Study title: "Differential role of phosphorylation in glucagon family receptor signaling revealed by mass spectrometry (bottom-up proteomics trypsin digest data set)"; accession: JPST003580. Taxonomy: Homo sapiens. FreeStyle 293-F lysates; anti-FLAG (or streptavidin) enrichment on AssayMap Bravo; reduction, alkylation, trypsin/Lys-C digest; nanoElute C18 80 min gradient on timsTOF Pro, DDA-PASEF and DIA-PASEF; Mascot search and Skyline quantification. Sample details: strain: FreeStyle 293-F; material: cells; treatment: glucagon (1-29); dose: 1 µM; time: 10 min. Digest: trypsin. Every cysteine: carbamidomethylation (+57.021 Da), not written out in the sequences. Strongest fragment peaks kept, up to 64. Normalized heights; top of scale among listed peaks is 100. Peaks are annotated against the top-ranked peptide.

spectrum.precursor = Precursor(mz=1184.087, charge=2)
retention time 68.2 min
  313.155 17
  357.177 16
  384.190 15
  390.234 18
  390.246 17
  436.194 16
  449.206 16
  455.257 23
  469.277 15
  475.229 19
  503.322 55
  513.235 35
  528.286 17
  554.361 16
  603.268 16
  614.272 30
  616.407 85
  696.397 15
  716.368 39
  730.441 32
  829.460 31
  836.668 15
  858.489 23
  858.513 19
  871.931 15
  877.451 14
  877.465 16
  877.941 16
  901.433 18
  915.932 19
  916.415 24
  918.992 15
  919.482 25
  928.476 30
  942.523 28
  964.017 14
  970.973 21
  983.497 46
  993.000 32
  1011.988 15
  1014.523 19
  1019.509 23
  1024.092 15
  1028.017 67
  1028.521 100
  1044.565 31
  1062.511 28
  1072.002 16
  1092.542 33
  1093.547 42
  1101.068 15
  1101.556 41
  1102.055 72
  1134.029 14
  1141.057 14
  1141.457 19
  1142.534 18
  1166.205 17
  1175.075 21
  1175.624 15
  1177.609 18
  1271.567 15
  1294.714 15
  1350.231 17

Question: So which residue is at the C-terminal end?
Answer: Phenylalanine, i.e. F.

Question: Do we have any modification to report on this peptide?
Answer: None to report.

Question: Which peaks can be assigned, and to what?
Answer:
y2 +FF 313.155
y3 +A 384.190
y4 +E 513.235
y5 +T 614.272
b3 +ILY 390.234
b4 +L 503.322
b5 +I 616.407
b6 +N 730.441
b7 +Q 858.513
b9 +GE 1044.565
b11 +HL 1294.714
b16^2 877.465
b19^2 +TEA 1028.017
b20^2 +F 1101.556
y19-NH3^2 1062.511
b17-H2O^2 918.992
b17-NH3^2 919.482
b18-H2O^2 983.497
b19-NH3^2 1019.509
b20-H2O^2 1092.542
parent-H2O^2 1175.075
internal TEAF 449.206
internal LINQ 469.277
b19^2 M+1 1028.521
b20^2 M+1 1102.055

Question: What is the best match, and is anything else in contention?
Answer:
* ILYLINQGEHLGTTEATEAFF (confidence 99%)

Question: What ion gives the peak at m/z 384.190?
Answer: The ion at m/z 384.190 is y3, corresponding to the last 3 residues (AFF), charge 1+.

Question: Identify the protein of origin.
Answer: Coatomer subunit gamma-1 (COPG1, Q9Y678), residues 51 to 71.

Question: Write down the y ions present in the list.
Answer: y2, y3, y4 and y5.

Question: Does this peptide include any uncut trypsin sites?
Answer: No site was missed.